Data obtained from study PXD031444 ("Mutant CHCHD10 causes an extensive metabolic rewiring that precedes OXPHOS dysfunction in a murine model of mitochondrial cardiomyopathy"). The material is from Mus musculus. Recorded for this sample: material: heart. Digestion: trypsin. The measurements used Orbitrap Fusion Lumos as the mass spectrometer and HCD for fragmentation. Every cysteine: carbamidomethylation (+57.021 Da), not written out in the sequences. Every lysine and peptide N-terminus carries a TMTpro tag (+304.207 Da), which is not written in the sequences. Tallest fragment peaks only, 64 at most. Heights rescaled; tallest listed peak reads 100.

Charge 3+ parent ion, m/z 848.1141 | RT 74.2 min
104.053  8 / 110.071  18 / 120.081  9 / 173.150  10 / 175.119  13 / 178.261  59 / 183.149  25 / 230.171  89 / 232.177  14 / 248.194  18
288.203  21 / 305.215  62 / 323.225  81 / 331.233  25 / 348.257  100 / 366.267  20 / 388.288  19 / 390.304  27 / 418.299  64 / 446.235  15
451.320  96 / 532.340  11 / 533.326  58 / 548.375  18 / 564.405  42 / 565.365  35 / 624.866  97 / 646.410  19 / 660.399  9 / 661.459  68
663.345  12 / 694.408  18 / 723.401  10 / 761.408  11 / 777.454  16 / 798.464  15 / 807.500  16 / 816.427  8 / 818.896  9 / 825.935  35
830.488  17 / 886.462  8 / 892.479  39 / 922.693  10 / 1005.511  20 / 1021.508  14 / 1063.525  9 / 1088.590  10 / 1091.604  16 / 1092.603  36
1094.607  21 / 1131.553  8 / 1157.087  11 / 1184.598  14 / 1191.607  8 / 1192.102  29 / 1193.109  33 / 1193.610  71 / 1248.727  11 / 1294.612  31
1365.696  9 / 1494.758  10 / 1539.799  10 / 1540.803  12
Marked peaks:
y1: 451.320
y2: 565.365
y3: 694.408
y8: 1248.727
y8(2+): 624.866
y11(2+): 761.408
y12(2+): 825.935
y15(2+): 1005.511
b1: 418.299
b2: 533.326
b3: 646.410
b4: 777.454
b5: 892.479
b9: 1294.612
b12(2+): 818.896
a1: 390.304
M immonium: 104.053
cleaved tag: 305.215
Peptide: LDLMDEGTDARDVLENK [99%]
Monoisotopic mass: 2541.3242 Da; Precursor mass error: -1.5 ppm; Share of listed intensity explained: 37%; Precursor neutral mass: 2541.320 Da